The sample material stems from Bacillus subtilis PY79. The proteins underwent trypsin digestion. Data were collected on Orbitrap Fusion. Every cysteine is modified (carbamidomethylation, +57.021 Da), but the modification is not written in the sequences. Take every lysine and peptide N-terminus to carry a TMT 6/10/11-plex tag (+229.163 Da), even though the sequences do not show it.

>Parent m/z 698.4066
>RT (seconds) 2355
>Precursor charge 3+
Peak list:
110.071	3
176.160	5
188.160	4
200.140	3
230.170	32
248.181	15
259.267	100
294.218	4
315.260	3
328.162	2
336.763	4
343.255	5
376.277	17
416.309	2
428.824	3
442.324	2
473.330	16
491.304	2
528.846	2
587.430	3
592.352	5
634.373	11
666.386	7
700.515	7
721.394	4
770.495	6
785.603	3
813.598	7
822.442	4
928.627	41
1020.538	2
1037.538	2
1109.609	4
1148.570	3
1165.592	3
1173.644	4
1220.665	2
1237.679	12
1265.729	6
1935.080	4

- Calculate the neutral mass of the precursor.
  Computed: 2092.198 Da. Method: (m/z − 1.00728) × 3.

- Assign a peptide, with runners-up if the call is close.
  KLLN(+0.98)QSQTETDK - 0.99

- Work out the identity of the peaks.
  376.28 -> y1, 491.30 -> y2, 592.35 -> y3, 721.39 -> y4, 822.44 -> y5, 1037.54 -> y7, 1165.59 -> y8, 587.43 -> b1, 294.22 -> b1^2, 700.52 -> b2, 813.60 -> b3, 928.63 -> b4, 528.85 -> b5^2, 1148.57 -> y8-NH3, 785.60 -> a3, 230.17 -> intact tag

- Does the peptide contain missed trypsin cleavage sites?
  1 in total, after K1.

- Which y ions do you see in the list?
  y1, y2, y3, y4, y5, y7 and y8.

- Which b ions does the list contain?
  b1, b2, b3, b4 and b5.

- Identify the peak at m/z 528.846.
  m/z 528.846 is due to b5^2, that is, the first 5 residues (KLLNQ), charge 2+.